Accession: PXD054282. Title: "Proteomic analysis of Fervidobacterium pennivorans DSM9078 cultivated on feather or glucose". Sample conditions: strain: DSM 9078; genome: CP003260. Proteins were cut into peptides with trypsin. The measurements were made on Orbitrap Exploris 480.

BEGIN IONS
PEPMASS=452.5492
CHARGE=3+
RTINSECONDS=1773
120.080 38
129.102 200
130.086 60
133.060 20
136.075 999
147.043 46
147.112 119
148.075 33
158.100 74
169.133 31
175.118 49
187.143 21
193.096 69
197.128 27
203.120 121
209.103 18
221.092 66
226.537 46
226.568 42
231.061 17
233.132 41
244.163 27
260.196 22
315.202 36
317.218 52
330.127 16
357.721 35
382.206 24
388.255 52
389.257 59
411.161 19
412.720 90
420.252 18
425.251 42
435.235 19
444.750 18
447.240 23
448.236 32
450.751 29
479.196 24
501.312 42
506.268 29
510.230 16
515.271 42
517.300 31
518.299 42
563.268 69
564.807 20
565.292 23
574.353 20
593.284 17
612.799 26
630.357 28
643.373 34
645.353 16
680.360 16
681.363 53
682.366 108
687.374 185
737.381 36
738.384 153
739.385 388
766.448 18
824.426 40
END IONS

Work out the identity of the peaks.
175.118 (y1 +R), 501.312 (y5), 630.357 (y6 +E), 687.374 (y7 +G), 824.426 (y8 +H), 412.720 (y8^2), 448.236 (y9^2 +A), 563.268 (y11^2 +DD), 612.799 (y12^2 +V), 203.120 (a2)

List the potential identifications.
MVDDAHGEGVLGR
Match confidence: 0.99

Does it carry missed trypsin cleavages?
None present.

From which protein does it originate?
8-amino-7-ketopelargonate synthase (Ferpe_1636, H9UDV1), residues 207 to 219.

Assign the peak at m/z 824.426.
The m/z 824.426 peak is y8, meaning the last 8 residues (HGEGVLGR), charge 1+.